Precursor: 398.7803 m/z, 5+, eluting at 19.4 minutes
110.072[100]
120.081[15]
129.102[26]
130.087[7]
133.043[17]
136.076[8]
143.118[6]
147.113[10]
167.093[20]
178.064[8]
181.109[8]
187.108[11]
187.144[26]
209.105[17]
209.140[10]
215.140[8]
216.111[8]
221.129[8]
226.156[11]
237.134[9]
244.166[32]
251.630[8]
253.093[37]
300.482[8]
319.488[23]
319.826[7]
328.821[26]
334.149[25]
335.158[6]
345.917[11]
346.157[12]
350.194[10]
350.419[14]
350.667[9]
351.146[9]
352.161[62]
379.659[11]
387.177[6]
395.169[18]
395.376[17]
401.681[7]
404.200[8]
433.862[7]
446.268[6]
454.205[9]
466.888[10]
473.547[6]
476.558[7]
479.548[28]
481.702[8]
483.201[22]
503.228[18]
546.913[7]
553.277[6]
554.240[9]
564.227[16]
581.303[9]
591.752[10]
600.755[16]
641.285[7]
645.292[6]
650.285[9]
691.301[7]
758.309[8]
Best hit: HDVMAHVH[Carbamidomethyl]TFGHC[Carbamidomethyl]C[Carbamidomethyl]PK
Estimated confidence: about even
Not ruled out: HDVMAHVHTFGH[Carbamidomethyl]C[Carbamidomethyl]C[Carbamidomethyl]PK - less likely
Positional isomers that this scan does not fully resolve.
Labelled peaks (top candidate):
m/z 110.07: Imm-H
m/z 120.08: Imm-F
m/z 129.10: y1-H2O
m/z 130.09: y1-NH3
m/z 133.04: Imm-C(cam)
m/z 147.11: y1
m/z 181.11: AH-CO internal
m/z 209.11: AH internal
m/z 209.14: HV-CO internal
m/z 226.16: y2-H2O
m/z 237.13: HV internal
m/z 244.17: y2
m/z 253.09: b2
m/z 328.82: b8 3+
m/z 334.15: b3-H2O
m/z 346.16: b6 2+
m/z 351.15: y5 2+
m/z 352.16: b3
m/z 379.66: y6 2+
m/z 395.38: precursor-NH3 5+
m/z 404.20: y3
m/z 433.86: y10 3+
m/z 479.55: y11 3+
m/z 483.20: b4
m/z 503.23: y12 3+
m/z 546.91: y13 3+
m/z 554.24: b5
m/z 564.23: y4
m/z 591.75: y9-H2O 2+
m/z 600.76: y9 2+
m/z 641.29: y10-H2O 2+
m/z 645.29: b11 2+
m/z 650.29: y10 2+
m/z 691.30: b6
m/z 758.31: y6

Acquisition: Species: Homo sapiens. Enzyme used for proteolysis: trypsin. Recorded with HCD fragmentation (instrument: Q Exactive).